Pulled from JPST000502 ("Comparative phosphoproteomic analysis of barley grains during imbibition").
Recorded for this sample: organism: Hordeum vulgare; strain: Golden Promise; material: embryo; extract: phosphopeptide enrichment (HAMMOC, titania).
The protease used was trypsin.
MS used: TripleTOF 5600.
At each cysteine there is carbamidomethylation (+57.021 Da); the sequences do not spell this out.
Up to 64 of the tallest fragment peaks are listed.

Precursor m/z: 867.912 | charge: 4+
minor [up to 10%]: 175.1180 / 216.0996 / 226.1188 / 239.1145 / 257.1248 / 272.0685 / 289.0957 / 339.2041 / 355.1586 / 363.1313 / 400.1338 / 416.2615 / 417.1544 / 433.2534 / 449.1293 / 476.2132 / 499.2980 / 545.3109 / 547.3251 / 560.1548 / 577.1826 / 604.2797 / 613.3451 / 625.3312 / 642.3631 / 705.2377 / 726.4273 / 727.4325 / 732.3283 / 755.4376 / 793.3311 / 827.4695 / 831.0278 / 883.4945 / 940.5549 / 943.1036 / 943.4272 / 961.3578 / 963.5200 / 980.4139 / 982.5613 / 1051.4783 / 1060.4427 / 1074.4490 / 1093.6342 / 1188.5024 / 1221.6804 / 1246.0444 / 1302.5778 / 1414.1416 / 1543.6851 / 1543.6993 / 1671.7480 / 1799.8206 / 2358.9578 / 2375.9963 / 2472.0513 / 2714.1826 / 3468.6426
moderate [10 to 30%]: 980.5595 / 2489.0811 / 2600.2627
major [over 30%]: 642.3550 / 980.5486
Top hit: SQM(+15.99)LQQSSCHVLQQQCCQQLPQIPEQIR
Assignment confidence: possible, 50%
Lower-ranked matches: SQM(+15.99)LQQSSCHVLQQQCCQQLPQIPEQLR (possible, 50%)
Assigned peaks, taking the likeliest candidate: y1+ at 175.1180, b2+ at 216.0996, int PQ at 226.1188, int QQ at 257.1248, int QC at 289.0957, int QLP at 339.2041, int PEQ at 355.1586, b3+ at 363.1313, y3+ at 416.2615, int QQC at 417.1544, y7-H2O++ at 433.2534, int QCC at 449.1293, b4+ at 476.2132, y4+ at 545.3109, y9++ at 547.3251, int QQCC at 577.1826, b5+ at 604.2797, y5-NH3+ at 625.3312, y5+ at 642.3550, b6+ at 732.3283, y6+ at 755.4376, y7+ at 883.4945, y8-NH3+ at 963.5200, b16++ at 980.4139, y8+ at 980.5486, b17++ at 1060.4427, y9+ at 1093.6342, b19++ at 1188.5024, y10+ at 1221.6804, b11+ at 1302.5778, b23++ at 1414.1416, b13+ at 1543.6993, b14+ at 1671.7480, b15+ at 1799.8206, b19-NH3+ at 2358.9578, b19+ at 2375.9963, b20-NH3+ at 2472.0513, b20+ at 2489.0811, b22+ at 2714.1826